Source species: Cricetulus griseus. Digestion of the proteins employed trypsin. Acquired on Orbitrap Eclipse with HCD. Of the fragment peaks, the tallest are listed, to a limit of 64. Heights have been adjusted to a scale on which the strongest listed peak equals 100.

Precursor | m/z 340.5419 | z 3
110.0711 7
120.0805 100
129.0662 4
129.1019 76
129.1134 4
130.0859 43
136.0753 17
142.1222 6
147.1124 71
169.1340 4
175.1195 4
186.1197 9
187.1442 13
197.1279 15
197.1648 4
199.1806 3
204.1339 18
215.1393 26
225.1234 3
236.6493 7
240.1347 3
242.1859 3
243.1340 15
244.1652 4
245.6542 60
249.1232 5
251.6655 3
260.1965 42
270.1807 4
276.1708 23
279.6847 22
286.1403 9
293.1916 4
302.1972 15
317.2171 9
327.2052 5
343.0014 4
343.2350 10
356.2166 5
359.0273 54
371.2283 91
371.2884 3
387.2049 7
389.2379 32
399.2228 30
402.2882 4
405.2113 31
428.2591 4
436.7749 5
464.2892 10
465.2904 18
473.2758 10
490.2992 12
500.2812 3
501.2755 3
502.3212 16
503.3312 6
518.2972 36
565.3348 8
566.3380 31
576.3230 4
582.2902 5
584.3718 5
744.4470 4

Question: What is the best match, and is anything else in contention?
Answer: FKEIIELK [99%]

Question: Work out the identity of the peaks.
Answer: imm(F) at 120.0805; y1-18 at 129.1019; y1-17 at 130.0859; y1 at 147.1124; y3-18(2+) at 186.1197; internal EI-28 at 215.1393; internal EI-18 at 225.1234; y2-18 at 242.1859; internal EI at 243.1340; y4(2+) at 251.6655; y2 at 260.1965; b2 at 276.1708; internal EII at 356.2166; y3-18 at 371.2283; b3-18 at 387.2049; y3 at 389.2379; b3 at 405.2113; y7(2+) at 436.7749; a4 at 490.2992; b4-18 at 500.2812; y4 at 502.3212; b4 at 518.2972; y6 at 744.4470

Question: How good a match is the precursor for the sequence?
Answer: The error is -2.4 ppm relative to the theoretical m/z of 340.5427.

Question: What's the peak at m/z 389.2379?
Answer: Identity of m/z 389.2379: y3 - the last 3 residues (ELK), charge 1+.